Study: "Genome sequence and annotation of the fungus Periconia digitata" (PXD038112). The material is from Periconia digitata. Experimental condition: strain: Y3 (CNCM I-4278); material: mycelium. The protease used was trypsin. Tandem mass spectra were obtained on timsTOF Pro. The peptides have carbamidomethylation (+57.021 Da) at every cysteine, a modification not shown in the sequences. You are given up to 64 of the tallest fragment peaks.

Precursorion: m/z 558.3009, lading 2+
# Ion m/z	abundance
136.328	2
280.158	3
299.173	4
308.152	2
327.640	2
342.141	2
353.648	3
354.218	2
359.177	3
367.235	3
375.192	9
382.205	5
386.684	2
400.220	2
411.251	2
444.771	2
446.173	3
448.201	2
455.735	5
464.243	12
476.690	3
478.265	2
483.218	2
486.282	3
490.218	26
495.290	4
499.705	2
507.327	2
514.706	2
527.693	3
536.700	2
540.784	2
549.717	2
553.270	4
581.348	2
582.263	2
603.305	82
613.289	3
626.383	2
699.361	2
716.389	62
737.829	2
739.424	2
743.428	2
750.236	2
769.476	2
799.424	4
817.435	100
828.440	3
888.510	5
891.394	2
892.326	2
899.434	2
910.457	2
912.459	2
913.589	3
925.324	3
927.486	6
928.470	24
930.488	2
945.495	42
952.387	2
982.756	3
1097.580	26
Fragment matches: y(3) +AER at 375.19; y(4) +D at 490.22; y(5) +L at 603.31; y(6) +L at 716.39; y(7) +T at 817.44; y(8) +Q at 945.50; b(3) +GIQ at 299.17; b(4) +T at 400.22; b(6) +LL at 626.38; y(6)-NH3 at 699.36; y(7)-H2O at 799.42; y(8)-H2O at 927.49; y(8)-NH3 at 928.47; y(8)-H2O++ at 464.24; b(4)-H2O at 382.21; b(5)-H2O at 495.29
First choice: GIQTLLDAER
P(correct): 99%
Molecular formula: C47H82N14O17; Calculated mass: 1114.5982 Da; Explained intensity: 74%; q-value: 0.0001; Organism: Periconia digitata; Observed mass: 1114.587 Da; Specificity: one end was not made by the enzyme